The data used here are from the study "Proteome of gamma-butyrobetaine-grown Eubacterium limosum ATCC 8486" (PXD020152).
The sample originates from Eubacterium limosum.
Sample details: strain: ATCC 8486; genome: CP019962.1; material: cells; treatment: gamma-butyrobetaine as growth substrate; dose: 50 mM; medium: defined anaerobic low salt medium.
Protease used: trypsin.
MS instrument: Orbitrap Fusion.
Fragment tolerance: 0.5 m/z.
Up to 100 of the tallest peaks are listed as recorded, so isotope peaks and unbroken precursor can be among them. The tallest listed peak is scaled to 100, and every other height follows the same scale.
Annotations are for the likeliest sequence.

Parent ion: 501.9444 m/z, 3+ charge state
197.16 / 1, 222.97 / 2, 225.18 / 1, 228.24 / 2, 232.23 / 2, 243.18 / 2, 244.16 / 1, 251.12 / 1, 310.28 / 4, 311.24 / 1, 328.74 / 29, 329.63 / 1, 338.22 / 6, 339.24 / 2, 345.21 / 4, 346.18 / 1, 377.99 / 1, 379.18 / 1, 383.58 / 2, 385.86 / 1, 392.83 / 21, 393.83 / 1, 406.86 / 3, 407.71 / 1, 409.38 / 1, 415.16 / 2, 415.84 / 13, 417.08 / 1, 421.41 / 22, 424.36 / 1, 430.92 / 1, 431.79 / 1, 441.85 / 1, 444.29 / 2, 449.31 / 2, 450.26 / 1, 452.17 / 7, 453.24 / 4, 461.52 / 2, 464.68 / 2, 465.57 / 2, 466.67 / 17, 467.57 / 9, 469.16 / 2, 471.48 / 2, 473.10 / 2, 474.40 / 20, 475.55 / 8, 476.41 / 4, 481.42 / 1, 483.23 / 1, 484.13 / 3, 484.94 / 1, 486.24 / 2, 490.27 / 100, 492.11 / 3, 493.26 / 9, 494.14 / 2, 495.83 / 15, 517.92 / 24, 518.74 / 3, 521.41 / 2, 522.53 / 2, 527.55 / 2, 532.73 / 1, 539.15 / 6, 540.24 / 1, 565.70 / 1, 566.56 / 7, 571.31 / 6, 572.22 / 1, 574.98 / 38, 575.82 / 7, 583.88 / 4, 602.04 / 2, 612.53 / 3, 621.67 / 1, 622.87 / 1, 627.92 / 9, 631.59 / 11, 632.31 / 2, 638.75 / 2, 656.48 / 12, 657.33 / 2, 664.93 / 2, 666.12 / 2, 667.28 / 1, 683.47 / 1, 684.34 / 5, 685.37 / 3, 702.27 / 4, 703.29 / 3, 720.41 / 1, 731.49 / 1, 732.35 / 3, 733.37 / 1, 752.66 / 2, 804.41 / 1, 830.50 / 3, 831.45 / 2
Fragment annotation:
b2	243.18
y6^2	328.74
b3-18	338.22
y3	345.21
y7^2	392.83
y11^3	421.41
y8^2	474.40
y9^2	517.92
y10^2	574.98
b11-18^2	627.92
y11^2	631.59
y6 or b12-18^2	656.48
Ranked matches:
- ELINSYKPDVIGR (prob. 0.99)
Molecular formula: C67H110N18O21
Explained intensity: 37%
Backbone bonds with an ion: 7 of 12
Precursor neutral mass: 1502.811 Da